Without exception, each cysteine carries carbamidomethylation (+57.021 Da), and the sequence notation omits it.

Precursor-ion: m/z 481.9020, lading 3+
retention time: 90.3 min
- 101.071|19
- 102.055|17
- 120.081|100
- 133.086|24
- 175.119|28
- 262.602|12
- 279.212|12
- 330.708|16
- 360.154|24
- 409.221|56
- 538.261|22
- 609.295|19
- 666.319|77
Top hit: SPFDAFLGAEFSR (90%)
Modifications: none
Theoretical neutral mass: 1442.6830 Da
Error: +0.8 ppm
Backbone bonds with an ion: 5 of 12
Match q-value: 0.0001
Fragment matches: 175.119 -> y1, 409.221 -> y3, 538.261 -> y4, 609.295 -> y5, 666.319 -> y6, 360.154 -> internal-PFD, 102.055 -> Imm-E, 120.081 -> Imm-F

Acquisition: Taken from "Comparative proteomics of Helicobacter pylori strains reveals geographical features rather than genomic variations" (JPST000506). Sample details: organism: Helicobacter pylori. Protein digestion was performed with trypsin.